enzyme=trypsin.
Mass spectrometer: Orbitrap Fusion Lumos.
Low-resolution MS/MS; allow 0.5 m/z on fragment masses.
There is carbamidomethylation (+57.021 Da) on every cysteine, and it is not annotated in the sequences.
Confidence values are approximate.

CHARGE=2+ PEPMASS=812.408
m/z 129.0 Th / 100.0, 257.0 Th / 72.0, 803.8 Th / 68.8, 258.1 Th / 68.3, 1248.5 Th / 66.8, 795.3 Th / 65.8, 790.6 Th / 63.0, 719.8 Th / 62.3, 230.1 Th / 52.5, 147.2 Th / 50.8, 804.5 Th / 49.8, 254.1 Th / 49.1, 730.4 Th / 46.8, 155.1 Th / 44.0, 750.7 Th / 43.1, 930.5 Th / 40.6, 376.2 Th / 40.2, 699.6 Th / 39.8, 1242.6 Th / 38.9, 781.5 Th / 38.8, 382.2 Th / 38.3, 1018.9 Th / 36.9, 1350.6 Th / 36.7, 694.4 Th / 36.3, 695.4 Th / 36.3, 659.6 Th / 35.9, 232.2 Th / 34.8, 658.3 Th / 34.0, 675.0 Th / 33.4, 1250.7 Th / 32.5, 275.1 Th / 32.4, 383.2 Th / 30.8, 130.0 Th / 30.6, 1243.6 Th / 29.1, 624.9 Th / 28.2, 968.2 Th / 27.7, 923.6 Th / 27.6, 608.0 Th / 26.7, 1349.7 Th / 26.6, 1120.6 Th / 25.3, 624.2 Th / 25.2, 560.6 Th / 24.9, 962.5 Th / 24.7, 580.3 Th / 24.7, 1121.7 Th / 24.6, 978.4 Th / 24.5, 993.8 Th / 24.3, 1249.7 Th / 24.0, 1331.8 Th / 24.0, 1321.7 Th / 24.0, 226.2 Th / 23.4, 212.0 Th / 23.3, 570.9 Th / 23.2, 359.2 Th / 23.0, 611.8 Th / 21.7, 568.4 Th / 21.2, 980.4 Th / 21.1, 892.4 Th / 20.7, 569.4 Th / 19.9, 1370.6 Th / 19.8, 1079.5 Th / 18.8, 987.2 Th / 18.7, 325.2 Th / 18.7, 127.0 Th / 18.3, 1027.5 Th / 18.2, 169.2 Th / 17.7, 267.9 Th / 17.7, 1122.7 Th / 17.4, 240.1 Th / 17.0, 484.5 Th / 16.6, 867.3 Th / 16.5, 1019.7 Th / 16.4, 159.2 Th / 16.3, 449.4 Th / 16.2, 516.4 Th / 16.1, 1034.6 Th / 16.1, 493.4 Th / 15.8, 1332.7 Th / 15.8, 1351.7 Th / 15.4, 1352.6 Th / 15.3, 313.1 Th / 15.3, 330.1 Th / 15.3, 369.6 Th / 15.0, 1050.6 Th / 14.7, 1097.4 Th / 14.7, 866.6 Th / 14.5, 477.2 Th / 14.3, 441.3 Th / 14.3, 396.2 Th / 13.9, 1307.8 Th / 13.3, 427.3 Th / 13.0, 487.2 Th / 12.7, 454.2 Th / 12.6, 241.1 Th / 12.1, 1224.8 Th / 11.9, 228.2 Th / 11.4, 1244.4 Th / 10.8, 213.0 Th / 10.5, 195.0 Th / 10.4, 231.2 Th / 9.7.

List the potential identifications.
1) GPVKPTGGPGGGGTQTQQ (99%)

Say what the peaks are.
127.0: a2; 129.0: y1-H2O; 147.2: y1; 155.1: b2; 226.2: a3; 254.1: b3; 275.1: y2; 376.2: y3; 382.2: b4; 487.2: y4-NH3; 580.3: b6; 694.4: b8; 803.8: p-H2O++; 930.5: y10; 962.5: b12; 1027.5: y12-NH3; 1120.6: b14; 1242.6: y14; 1243.6: y14 iso1; 1248.5: b15; 1249.7: b15 iso1; 1321.7: a16; 1349.7: b16; 1370.6: y15